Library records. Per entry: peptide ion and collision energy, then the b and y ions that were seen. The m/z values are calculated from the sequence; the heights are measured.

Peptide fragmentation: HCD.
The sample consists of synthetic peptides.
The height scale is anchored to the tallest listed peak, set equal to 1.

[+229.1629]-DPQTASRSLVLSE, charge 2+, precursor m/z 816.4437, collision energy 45
148.0604 (0.080)(y1) 235.0925 (0.130)(y2) 345.1971 (1.000)(b1) 442.2499 (0.040)(b2) 493.2668 (0.060)(b7^2+) 536.7828 (0.040)(b8^2+) 570.3085 (0.150)(b3) 593.3249 (0.020)(b9^2+) 642.8591 (0.010)(b10^2+) 671.3562 (0.090)(b4)
699.4011 (0.010)(b11^2+) 742.3933 (0.100)(b5) 803.4622 (0.010)(y7) 829.4253 (0.040)(b6) 890.4942 (0.020)(y8) 961.5313 (0.020)(y9) 1062.5790 (0.020)(y10) 1287.6903 (0.190)(y12)

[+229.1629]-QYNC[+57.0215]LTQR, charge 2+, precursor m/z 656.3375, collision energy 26
175.1190 (0.950)(y1) 303.1775 (0.110)(y2) 358.2288 (0.830)(b1) 404.2252 (0.120)(y3) 517.3093 (0.110)(y4) 521.2921 (0.270)(b2) 635.3350 (0.620)(b3) 677.3399 (0.170)(y5) 791.3829 (0.340)(y6) 795.3657 (0.420)(b4)
908.4498 (0.810)(b5) 954.4462 (1.000)(y7) 1009.4974 (0.690)(b6) 1137.5560 (0.680)(b7)

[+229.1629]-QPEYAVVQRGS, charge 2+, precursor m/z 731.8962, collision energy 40
163.0713 (0.020)(y2) 319.1725 (0.070)(y3) 358.2288 (1.000)(b1) 447.2310 (0.070)(y4) 455.2816 (0.020)(b2) 546.2994 (0.060)(y5) 584.3242 (0.190)(b3) 645.3679 (0.070)(y6) 650.8642 (0.050)(b9^2+) 679.3749 (0.020)(b10^2+)
716.4050 (0.110)(y7) 747.3875 (0.210)(b4) 818.4246 (0.370)(b5) 879.4683 (0.210)(y8) 917.4930 (0.210)(b6) 1008.5109 (0.070)(y9) 1016.5614 (0.060)(b7) 1105.5636 (0.650)(y10) 1144.6200 (0.020)(b8)

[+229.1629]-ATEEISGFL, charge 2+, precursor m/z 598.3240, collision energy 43
132.1019 (0.080)(y1) 279.1703 (0.090)(y2) 301.2073 (0.130)(b1) 402.2550 (0.140)(b2) 531.2976 (0.380)(b3) 660.3402 (1.000)(b4) 773.4243 (0.170)(b5) 860.4563 (0.150)(b6) 917.4777 (0.140)(b7)

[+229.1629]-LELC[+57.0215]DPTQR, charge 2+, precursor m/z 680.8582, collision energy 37
175.1190 (0.190)(y1) 303.1775 (0.010)(y2) 343.2543 (0.100)(b1) 472.2969 (0.180)(b2) 501.2780 (1.000)(y4) 585.3809 (0.070)(b3) 745.4116 (0.050)(b4) 776.3356 (0.020)(y6) 860.4385 (0.550)(b5) 889.4196 (0.040)(y7)
1018.4622 (0.040)(y8) 1058.5389 (0.010)(b7) 1186.5975 (0.030)(b8)

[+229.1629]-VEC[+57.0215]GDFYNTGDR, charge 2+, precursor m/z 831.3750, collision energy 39
175.1190 (1.000)(y1) 290.1459 (0.050)(y2) 329.2386 (0.470)(b1) 347.1674 (0.100)(y3) 448.2150 (0.140)(y4) 458.2812 (0.370)(b2) 562.2579 (0.090)(y5) 618.3119 (0.100)(b3) 675.3333 (0.060)(b4) 725.3213 (0.080)(y6)
790.3603 (0.880)(b5) 872.3897 (0.590)(y7) 937.4287 (0.290)(b6) 987.4166 (0.020)(y8) 1044.4381 (0.050)(y9) 1100.4921 (0.090)(b7) 1204.4688 (0.090)(y10) 1214.5349 (0.060)(b8) 1333.5114 (0.100)(y11) 1487.6310 (0.050)(b11)

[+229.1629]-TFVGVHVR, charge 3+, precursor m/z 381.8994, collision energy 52
175.1190 (0.570)(y1) 206.1268 (0.090)(y3^2+) 274.1874 (0.310)(y2) 284.1717 (0.010)(y5^2+) 331.2179 (1.000)(b1) 411.2463 (0.090)(y3) 478.2863 (0.310)(b2) 510.3147 (0.020)(y4) 567.3362 (0.030)(y5) 577.3547 (0.040)(b3)
634.3762 (0.010)(b4)

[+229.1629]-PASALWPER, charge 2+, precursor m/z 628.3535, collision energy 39
175.1190 (1.000)(y1) 304.1616 (0.020)(y2) 327.2230 (0.020)(b1) 398.2601 (0.180)(b2) 401.2143 (0.310)(y3) 485.2921 (0.220)(b3) 556.3292 (0.620)(b4) 587.2936 (0.120)(y4) 669.4133 (0.970)(b5) 700.3777 (0.090)(y5)
771.4148 (0.080)(y6) 855.4926 (0.260)(b6) 858.4468 (0.120)(y7) 929.4839 (0.120)(y8) 952.5453 (0.010)(b7) 1081.5880 (0.120)(b8)

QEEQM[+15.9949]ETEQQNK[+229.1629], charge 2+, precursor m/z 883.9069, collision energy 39
258.1085 (0.400)(b2) 376.2757 (0.640)(y1) 387.1510 (0.280)(b3) 490.3187 (1.000)(y2) 618.3773 (0.800)(y3) 746.4358 (0.600)(y4) 875.4784 (0.570)(y5) 976.5261 (0.730)(y6) 1105.5687 (0.510)(y7)

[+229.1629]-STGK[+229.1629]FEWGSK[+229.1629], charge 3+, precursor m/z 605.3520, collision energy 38
317.2022 (0.320)(b1) 376.2757 (0.570)(y1) 416.7683 (0.200)(b4^2+) 418.2499 (0.170)(b2) 463.3078 (0.230)(y2) 475.2714 (0.060)(b3) 490.3025 (0.230)(b5^2+) 520.3292 (0.730)(y3) 554.8238 (1.000)(b6^2+) 647.8635 (0.220)(b7^2+)
670.3923 (0.080)(y7^2+) 676.3741 (0.180)(b8^2+) 698.9031 (0.270)(y8^2+) 706.4086 (0.670)(y4) 719.8902 (0.150)(b9^2+) 749.4269 (0.220)(y9^2+) 832.5293 (0.050)(b4) 835.4511 (0.230)(y5) 982.5195 (0.170)(y6) 1108.6403 (0.070)(b6)

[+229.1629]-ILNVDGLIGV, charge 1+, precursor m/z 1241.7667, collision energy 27
343.2543 (0.150)(b1) 456.3383 (0.190)(b2) 570.3813 (0.210)(b3) 669.4497 (0.310)(b4) 784.4766 (0.810)(b5) 786.4356 (0.010)(y8) 841.4981 (0.180)(b6) 899.5197 (0.030)(y9) 954.5822 (0.850)(b7) 1067.6663 (1.000)(b8)
1124.6876 (0.200)(b9)

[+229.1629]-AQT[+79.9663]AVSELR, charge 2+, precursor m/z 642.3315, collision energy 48
175.1190 (1.000)(y1) 288.2030 (0.870)(y2) 301.2073 (0.560)(b1) 417.2456 (0.050)(y3) 429.2659 (0.320)(b2) 504.2776 (0.110)(y4) 603.3461 (0.080)(y5) 674.3832 (0.090)(y6)